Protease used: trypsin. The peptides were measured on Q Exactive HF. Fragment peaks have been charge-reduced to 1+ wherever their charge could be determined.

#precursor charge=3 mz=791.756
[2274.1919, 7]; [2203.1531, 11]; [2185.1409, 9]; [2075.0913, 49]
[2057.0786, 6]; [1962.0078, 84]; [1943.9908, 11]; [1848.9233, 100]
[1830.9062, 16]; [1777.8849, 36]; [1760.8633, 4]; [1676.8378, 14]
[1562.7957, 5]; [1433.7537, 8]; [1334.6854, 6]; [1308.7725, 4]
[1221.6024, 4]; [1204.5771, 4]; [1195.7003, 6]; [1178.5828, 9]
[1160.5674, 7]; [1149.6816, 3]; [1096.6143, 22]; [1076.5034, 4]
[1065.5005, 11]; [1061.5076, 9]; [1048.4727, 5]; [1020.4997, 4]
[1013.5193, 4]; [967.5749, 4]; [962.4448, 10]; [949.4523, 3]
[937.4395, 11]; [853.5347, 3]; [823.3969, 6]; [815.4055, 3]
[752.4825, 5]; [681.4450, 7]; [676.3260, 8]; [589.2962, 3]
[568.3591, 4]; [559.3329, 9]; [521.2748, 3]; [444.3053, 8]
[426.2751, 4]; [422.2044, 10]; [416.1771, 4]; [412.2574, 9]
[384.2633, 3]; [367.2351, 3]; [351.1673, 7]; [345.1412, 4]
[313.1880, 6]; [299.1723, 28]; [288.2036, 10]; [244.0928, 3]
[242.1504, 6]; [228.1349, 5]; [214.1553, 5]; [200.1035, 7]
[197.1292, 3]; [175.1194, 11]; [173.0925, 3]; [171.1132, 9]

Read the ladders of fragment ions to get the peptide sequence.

Charge 3+ and m/z 791.756 put the neutral mass of the precursor at 2372.246 Da.

y series (read from the C-terminus; start 19.018, water plus a proton):
y1 175.1194: +156.1016 = R
y3 444.3053: +269.1859 = possibly L/I + R (order not shown)
y4 559.3329: +115.0276 = D
y(n) 1221.6024: +662.2695 = an open gap
y(n) 1334.6854: +113.0830 = L/I
y(n) 1433.7537: +99.0683 = V
y(n) 1562.7957: +129.0420 = E
y(n) 1676.8378: +114.0421 = N
y(n) 1777.8849: +101.0471 = T
y(n) 1848.9233: +71.0384 = A
y(n) 1962.0078: +113.0845 = L/I
y(n) 2075.0913: +113.0835 = L/I
y(n) 2203.1531: +128.0618 = Q
y(n) 2274.1919: +71.0388 = A
From the last y ion up to MH+: 99.06 = V

b series | from N-terminus | start H+ (1.007):
b2 171.1132: +170.1059 = possibly A + V, or G + L/I (order not shown)
b3 299.1723: +128.0591 = Q
b4 412.2574: +113.0851 = L/I

Reading, N- to C-terminus: VAQLLATNEVL[662.2695 Da]D[269.1859 Da]R (unresolved stretches are given as masses). Read L as L or I.

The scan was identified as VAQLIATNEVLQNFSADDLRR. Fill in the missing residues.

QNFSAD weighs 662.266, for the gap of 662.2695.
LR weighs 269.185, for the gap of 269.1859.
Its calculated mass is 2372.245 Da, and the precursor gives 2372.246.

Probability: 99%
Peak labels:
b2: 171.1132
int(AT): 173.0925
y1: 175.1194
int(AQ): 200.1035
int(QL-CO): 214.1553
int(QL): 242.1504
int(NE): 244.0928
b3: 299.1723
int(AQL): 313.1880
int(TNE): 345.1412
a4: 384.2633
b4: 412.2574
int(ATNE): 416.1771
int(AQLI): 426.2751
y3: 444.3053
y4: 559.3329
y7-NH3: 815.4055
y10-NH3: 1204.5771
y10: 1221.6024
y11: 1334.6854
y12: 1433.7537
y13: 1562.7957
y14: 1676.8378
y15-NH3: 1760.8633
y15: 1777.8849
y16-H2O: 1830.9062
y16: 1848.9233
y17-H2O: 1943.9908
y17: 1962.0078
y18-H2O: 2057.0786
y18: 2075.0913
y19-H2O: 2185.1409
y19: 2203.1531
y20: 2274.1919